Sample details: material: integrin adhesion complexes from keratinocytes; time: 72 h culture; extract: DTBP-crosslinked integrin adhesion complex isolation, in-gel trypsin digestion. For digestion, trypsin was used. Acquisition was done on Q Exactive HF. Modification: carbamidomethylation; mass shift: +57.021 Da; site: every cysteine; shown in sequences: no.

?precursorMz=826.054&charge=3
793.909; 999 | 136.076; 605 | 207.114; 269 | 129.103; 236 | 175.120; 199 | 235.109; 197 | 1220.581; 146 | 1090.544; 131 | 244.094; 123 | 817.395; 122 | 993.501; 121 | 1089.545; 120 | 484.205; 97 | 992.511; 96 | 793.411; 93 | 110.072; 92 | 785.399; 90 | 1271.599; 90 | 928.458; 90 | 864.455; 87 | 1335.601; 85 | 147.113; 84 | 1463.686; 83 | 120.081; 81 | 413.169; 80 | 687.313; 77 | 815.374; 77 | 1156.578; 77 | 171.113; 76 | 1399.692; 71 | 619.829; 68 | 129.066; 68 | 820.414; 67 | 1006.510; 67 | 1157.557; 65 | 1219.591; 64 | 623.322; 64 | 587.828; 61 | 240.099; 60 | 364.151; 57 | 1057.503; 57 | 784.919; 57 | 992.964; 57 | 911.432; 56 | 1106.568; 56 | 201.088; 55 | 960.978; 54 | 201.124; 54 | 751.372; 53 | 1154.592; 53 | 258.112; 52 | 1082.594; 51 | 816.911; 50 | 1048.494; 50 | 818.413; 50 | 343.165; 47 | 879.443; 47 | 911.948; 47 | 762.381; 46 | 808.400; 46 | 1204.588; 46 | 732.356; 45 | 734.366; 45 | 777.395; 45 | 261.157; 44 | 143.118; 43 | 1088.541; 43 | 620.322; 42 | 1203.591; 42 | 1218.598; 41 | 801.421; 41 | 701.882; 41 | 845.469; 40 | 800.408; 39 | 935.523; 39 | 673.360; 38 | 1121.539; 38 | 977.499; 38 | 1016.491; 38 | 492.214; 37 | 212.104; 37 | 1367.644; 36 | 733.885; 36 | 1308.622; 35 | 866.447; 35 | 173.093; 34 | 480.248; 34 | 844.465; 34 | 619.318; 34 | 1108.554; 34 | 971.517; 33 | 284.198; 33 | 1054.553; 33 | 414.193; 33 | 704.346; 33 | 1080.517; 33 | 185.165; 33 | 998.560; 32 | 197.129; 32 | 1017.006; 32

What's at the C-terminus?
Arginine [R].

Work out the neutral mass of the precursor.
2475.140 Da, where the mass equals 3 times (m/z − 1.00728).

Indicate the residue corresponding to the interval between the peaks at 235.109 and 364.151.
Gap of 129.042 observed, consistent with residue mass 129.043 for glutamate (E).

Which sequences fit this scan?
YAEQYSATVKDYELQTM[+15.9949]TYR
Confidence: 99%

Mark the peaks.
mz,ion
175.120,y1+
687.313,y5+
815.374,y6+
928.458,y7+
1057.503,y8+
1220.581,y9+
1335.601,y10+
1463.686,y11+
732.356,y11++
911.432,y15++
992.964,y16++
1121.539,y18++
235.109,b2+
364.151,b3+
492.214,b4+
623.322,y5-CH4SO+
751.372,y6-CH4SO+
864.455,y7-CH4SO+
993.501,y8-CH4SO+
1271.599,y10-CH4SO+
1399.692,y11-CH4SO+
879.443,y15-CH4SO++
960.978,y16-CH4SO++
1048.494,y17-NH3++
207.114,a2+
136.076,imm(Y)